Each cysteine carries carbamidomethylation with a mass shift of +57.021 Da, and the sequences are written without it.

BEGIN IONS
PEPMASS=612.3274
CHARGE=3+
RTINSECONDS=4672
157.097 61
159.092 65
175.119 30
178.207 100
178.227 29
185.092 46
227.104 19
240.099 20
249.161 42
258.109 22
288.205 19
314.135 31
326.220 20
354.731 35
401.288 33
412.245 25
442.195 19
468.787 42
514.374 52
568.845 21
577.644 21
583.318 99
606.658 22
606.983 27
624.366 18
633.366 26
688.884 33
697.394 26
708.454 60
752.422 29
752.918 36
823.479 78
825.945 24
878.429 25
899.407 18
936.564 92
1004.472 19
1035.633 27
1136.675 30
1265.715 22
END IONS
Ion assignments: {"175.119": "y1", "288.205": "y2", "401.288": "y3", "514.374": "y4", "326.220": "y5^2+", "708.454": "y6", "354.731": "y6^2+", "823.479": "y7", "412.245": "y7^2+", "936.564": "y8", "468.787": "y8^2+", "1035.633": "y9", "1136.675": "y10", "568.845": "y10^2+", "1265.715": "y11", "633.366": "y11^2+", "697.394": "y12^2+", "825.945": "y14^2+", "583.318": "y15^3+", "185.092": "b2", "314.135": "b3", "442.195": "b4", "899.407": "b8", "624.366": "y11-H2O^2+", "688.884": "y12-NH3^2+", "752.422": "y13-H2O^2+", "752.918": "y13-NH3^2+", "157.097": "a2", "606.658": "parent-NH3^3+", "227.104": "internal-PE", "240.099": "internal-EQ-H2O", "258.109": "internal-EQ"}
Top hit: SPEQQETVLDGHLIIR
Probability: 99%
Modifications: none | Monoisotopic mass: 1833.9585 Da | Precursor mass error: +1.0 ppm | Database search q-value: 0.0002 | Precursor neutral mass: 1833.960 Da | Stretches of unproven order: none

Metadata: The origin of the sample is Macaca mulatta. Conditions of this sample: material: depleted plasma; health: cortical injury of primary motor cortex; time: 14 days after injury (before second infusion). Protease for the digest: trypsin. MS/MS on Orbitrap Fusion Lumos, fragmentation by HCD.